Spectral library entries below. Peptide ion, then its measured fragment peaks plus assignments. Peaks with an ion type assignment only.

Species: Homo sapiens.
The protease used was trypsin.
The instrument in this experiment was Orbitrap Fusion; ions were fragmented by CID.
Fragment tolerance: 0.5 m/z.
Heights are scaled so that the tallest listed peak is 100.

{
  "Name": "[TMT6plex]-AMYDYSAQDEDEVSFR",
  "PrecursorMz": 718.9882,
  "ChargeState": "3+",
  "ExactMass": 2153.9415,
  "productMz": [1159.4, 1032.4, 1031.3, 997.4, 996.4, 960.4, 917.6, 881.3, 824.6, 752.2, 735.3, 710.2, 595.3, 508.3, 410.2, 409.2, 322.1],
  "int": [25, 28, 44, 48, 64, 44, 57, 35, 85, 29, 23, 49, 24, 37, 31, 100, 35],
  "annotation": ["b8", "b7 isotope", "b7", "y8 isotope", "y8", "b6", "b14++", "y7", "b12++", "y6", "y6-NH3", "b4", "b3", "y4", "y3 isotope", "y3", "y2"]
}
Conf.: 0.99

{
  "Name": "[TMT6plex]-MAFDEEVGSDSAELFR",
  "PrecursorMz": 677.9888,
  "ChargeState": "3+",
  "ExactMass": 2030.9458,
  "productMz": [1310.4, 1052.3, 1051.3, 982.4, 981.4, 953.4, 952.4, 929.5, 925.5, 924.4, 855.8, 837.3, 821.3, 820.3, 735.0, 722.3, 699.3, 635.3, 598.2, 564.2, 554.7, 526.3, 491.2, 435.1, 322.1],
  "int": [20, 23, 38, 24, 69, 28, 95, 100, 23, 35, 69, 31, 23, 52, 32, 39, 53, 30, 24, 42, 61, 60, 20, 27, 46],
  "annotation": ["b10", "b7 isotope", "b7", "y9 isotope", "y9", "b6 isotope", "b6", "b15++", "y8 isotope", "y8", "b14++", "y7", "y7-NH3 isotope", "y7-NH3", "b12++", "y6", "b11++", "y5", "b9++", "y4", "b8++", "b7++", "y9++", "y3", "y2"]
}
Conf.: 0.99

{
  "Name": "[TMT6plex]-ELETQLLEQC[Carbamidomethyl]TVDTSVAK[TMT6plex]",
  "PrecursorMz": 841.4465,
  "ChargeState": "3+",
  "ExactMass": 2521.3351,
  "productMz": [1313.7, 1186.6, 1185.5, 1074.2, 1038.8, 1029.7, 979.9, 948.6, 945.7, 895.0, 849.6, 835.4, 831.4, 828.6, 669.5, 657.3, 634.4, 633.3, 547.3, 546.4, 472.3, 448.3, 447.3, 376.2],
  "int": [6, 7, 11, 52, 14, 100, 9, 6, 43, 7, 11, 9, 10, 32, 7, 6, 7, 16, 7, 15, 6, 11, 57, 27],
  "annotation": ["b9", "b8 isotope", "b8", "b17++", "b16++", "b16-H2O++", "b15-H2O++", "y7", "b14++", "b13++", "y6", "prec-H2O+++", "y6-H2O", "b12-H2O++", "y10++", "b9++", "y4 isotope", "y4", "y3 isotope", "y3", "b2", "y2 isotope", "y2", "y1"]
}
Conf.: 0.90

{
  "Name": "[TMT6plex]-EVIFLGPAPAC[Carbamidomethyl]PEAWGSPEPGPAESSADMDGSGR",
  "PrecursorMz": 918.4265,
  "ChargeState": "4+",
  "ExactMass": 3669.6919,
  "productMz": [1660.7, 1659.6, 1434.5, 1433.5, 1385.7, 1384.7, 1308.2, 1299.1, 1279.5, 1259.7, 1225.6, 1224.6, 1183.5, 1182.4, 1144.2, 1119.7, 1057.5, 1056.5, 1006.6, 995.6, 983.5, 982.4, 902.6, 895.4, 893.5, 889.4, 888.5, 830.5, 821.3, 808.3, 738.2, 737.2, 717.4, 640.4, 622.2, 571.3, 491.3, 376.1],
  "int": [7, 8, 12, 16, 12, 16, 87, 27, 6, 6, 10, 20, 12, 17, 32, 18, 26, 61, 24, 16, 7, 14, 42, 10, 8, 24, 64, 62, 7, 8, 7, 14, 100, 11, 7, 10, 9, 8],
  "annotation": ["y17 isotope", "y17", "y15 isotope", "y15", "b11 isotope", "b11", "y26++", "y26-H2O++", "y13", "y25++", "b10 isotope", "b10", "y12 isotope", "y12", "y23++", "b19++", "b8 isotope", "b8", "b17++", "y20++", "y10 isotope", "y10", "y19++", "y9", "y19-H2O++", "b6 isotope", "b6", "y17++", "y17-H2O++", "y8", "y7 isotope", "y7", "y15++", "y13++", "y6", "b3", "y5", "y4"]
}
Conf.: 0.99

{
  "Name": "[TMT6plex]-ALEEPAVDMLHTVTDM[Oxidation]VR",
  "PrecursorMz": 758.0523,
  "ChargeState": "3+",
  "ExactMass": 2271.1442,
  "productMz": [1185.7, 1055.6, 1054.5, 974.4, 939.5, 841.5, 840.4, 838.4, 837.4, 718.6, 673.2, 672.3, 667.3, 649.8],
  "int": [51, 50, 86, 64, 34, 30, 50, 36, 93, 100, 37, 87, 37, 35],
  "annotation": ["b9", "b8 isotope", "b8", "y8", "b7", "b6 isotope", "b6", "y7 isotope", "y7", "b11++", "b4 isotope", "b4", "y11++", "b10++"]
}
Conf.: 0.99